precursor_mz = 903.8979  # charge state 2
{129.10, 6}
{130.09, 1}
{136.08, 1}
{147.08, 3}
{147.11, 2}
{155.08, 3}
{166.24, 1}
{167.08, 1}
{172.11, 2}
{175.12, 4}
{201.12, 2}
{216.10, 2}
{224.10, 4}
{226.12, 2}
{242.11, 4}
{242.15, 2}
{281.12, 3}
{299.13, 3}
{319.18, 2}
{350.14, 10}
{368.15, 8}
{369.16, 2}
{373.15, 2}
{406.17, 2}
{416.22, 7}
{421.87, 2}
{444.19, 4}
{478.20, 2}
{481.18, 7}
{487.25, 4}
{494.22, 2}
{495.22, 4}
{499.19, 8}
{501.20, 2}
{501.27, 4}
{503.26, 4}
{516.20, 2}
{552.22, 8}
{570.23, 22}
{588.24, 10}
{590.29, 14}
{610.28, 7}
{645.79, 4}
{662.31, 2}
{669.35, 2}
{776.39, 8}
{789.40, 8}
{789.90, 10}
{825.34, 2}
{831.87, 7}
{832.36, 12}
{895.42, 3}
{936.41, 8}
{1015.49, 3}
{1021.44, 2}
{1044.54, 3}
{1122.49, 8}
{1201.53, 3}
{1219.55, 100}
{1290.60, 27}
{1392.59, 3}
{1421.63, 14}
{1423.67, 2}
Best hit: SGPGSMAPWC[Carbamidomethyl]SVSSGPSR (99%)
Mods: carbamidomethylation on C10 | Elemental formula: C74H115N23O26S2 | Mass error: -0.7 ppm | Cleavages seen: 13 of 17 | From protein: THO complex subunit 3 (THOC3, Q96J01) | Organism: Homo sapiens | Order not shown by the fragments: S1-G2, S11-V12, G15-S17
Peaks accounted for: 1219.55 y11+, 1290.60 y12+, 570.23 b7-H2O+, 1421.63 y13+, 590.29 y6+, 588.24 b7+, 936.41 y9+, 368.15 b5-H2O+, 499.19 b6-H2O+, 1122.49 y10+, 776.39 y8+, 416.22 y4+, 610.28 y11++, 831.87 y16++, 224.10 b3-H2O+, 242.11 b3+, 175.12 y1+, 645.79 y12++, 444.19 internal PGSMA, 503.26 y5+, 299.13 b4+, 155.08 internal GP, 281.12 b4-H2O+, 1201.53 y11-H2O+, 373.15 internal PGSM

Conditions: Organism(s): Homo sapiens. The sample: strain: K562; treatment: none (nuclear proteome); extract: nuclear extract, FASP digest; method: label-free, UPS2 spike-in. Fragmentation type: HCD.